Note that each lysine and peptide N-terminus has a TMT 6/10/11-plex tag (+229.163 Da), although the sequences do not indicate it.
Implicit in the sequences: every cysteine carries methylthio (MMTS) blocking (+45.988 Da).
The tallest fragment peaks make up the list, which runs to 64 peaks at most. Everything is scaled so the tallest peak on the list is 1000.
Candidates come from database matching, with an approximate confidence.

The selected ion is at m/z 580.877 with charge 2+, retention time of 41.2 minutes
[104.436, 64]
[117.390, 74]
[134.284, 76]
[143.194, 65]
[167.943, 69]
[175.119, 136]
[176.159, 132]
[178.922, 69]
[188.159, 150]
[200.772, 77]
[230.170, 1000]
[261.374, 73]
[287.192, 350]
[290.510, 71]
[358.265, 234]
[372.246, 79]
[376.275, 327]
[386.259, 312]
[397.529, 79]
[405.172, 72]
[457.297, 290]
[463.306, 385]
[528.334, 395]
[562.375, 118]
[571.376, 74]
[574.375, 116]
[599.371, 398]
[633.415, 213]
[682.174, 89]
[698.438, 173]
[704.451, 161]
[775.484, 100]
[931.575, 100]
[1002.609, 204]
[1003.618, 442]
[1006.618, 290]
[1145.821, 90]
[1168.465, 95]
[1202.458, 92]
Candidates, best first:
- GVAAAVSK [99%]
PTMs: only the fixed ones | Calculated monoisotopic mass: 1159.7331 Da | Explained intensity: 62% | Cleavages seen: 7 of 7 | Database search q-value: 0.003 | Residues whose order the peaks leave open: none
Ions assigned:
[104.436, 64] = n/a
[117.390, 74] = n/a
[134.284, 76] = n/a
[143.194, 65] = n/a
[167.943, 69] = n/a
[175.119, 136] = n/a
[176.159, 132] = n/a
[178.922, 69] = n/a
[188.159, 150] = n/a
[200.772, 77] = n/a
[230.170, 1000] = cleaved tag
[261.374, 73] = n/a
[287.192, 350] = b1
[290.510, 71] = n/a
[358.265, 234] = a2
[372.246, 79] = n/a
[376.275, 327] = y1
[386.259, 312] = b2
[397.529, 79] = n/a
[405.172, 72] = n/a
[457.297, 290] = b3
[463.306, 385] = y2
[528.334, 395] = b4
[562.375, 118] = y3
[571.376, 74] = a5
[574.375, 116] = n/a
[599.371, 398] = b5
[633.415, 213] = y4
[682.174, 89] = n/a
[698.438, 173] = b6
[704.451, 161] = y5
[775.484, 100] = y6
[931.575, 100] = n/a
[1002.609, 204] = n/a
[1003.618, 442] = n/a
[1006.618, 290] = n/a
[1145.821, 90] = n/a
[1168.465, 95] = n/a
[1202.458, 92] = n/a

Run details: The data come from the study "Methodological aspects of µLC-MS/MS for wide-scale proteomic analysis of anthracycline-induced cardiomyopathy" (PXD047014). This sample is of Oryctolagus cuniculus origin. The protease used was trypsin. Spectra were recorded on Q Exactive using HCD fragmentation.